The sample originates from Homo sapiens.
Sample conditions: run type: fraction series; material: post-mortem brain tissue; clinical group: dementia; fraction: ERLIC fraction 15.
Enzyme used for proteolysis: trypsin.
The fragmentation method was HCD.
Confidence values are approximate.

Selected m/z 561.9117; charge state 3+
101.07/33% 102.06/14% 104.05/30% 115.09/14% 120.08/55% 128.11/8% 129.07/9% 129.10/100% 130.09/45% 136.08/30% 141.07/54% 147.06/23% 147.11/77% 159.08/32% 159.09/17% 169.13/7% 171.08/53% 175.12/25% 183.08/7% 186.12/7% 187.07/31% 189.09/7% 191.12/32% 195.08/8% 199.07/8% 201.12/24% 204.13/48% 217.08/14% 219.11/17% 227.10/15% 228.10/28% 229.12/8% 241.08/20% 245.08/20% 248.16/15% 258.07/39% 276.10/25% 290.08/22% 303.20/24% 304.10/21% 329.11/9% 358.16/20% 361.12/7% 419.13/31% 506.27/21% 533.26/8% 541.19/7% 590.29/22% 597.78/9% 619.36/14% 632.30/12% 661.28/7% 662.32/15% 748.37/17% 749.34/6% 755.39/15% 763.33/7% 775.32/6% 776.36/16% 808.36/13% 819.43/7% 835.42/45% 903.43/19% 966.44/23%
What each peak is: y1 at 147.11 | y2 at 204.13 | y3 at 303.20 | y5 at 533.26 | y8 at 835.42 | y11^2+ at 597.78 | b3 at 361.12 | y1-18 at 129.10 | y1-17 at 130.09 | y2-18 at 186.12 | int. EDL at 358.16 | immonium E at 102.06 | immonium M at 104.05
Peptide matches:
1. [Carbamyl]-ADMEDLMSSKDDVGK 99%
PTMs: carbamylation on the N-terminus; Theoretical neutral mass: 1682.7128 Da; Mass error: +0.3 ppm; Matched intensity: 31%; Protein match: Myosin-10 (MYH10, P35580); Order not shown by the fragments: A1-M3, D5-M7, S8-K10